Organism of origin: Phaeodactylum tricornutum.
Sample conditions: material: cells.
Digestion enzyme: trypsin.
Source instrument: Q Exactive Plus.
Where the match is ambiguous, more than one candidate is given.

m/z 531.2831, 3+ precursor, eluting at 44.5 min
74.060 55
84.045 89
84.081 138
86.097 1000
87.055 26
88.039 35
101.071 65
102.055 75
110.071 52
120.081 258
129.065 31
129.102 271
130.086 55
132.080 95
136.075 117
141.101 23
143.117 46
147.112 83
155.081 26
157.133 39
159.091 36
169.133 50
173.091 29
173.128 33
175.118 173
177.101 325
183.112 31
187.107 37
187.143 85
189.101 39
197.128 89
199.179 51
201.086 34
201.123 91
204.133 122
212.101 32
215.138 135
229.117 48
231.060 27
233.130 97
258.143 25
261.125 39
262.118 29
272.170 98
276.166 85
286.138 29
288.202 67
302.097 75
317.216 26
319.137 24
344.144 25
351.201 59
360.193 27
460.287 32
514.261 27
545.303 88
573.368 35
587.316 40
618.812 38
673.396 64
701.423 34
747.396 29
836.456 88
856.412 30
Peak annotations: 175.118 (y1 +R), 288.202 (y2 +I), 545.303 (y5 +GAE), 673.396 (y6 +K), 836.456 (y7 +Y), 618.812 (y11²⁺), 102.055 (a1), 215.138 (a2), 286.138 (internal-DAV), 302.097 (internal-DDA), 344.144 (internal-IDD), 84.045 (imm(E-H2O)), 84.081 (imm(K-NH3)), 86.097 (imm(L/I)), 88.039 (imm(D)), 136.075 (imm(Y))
Proposed peptide: ELIDDAVYKGAEIR, 90%
Elemental formula: C70H114N18O24
Theoretical neutral mass: 1590.8253 Da
Precursor mass error: +1.3 ppm
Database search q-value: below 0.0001
Species: Phaeodactylum tricornutum
Observed mass: 1590.827 Da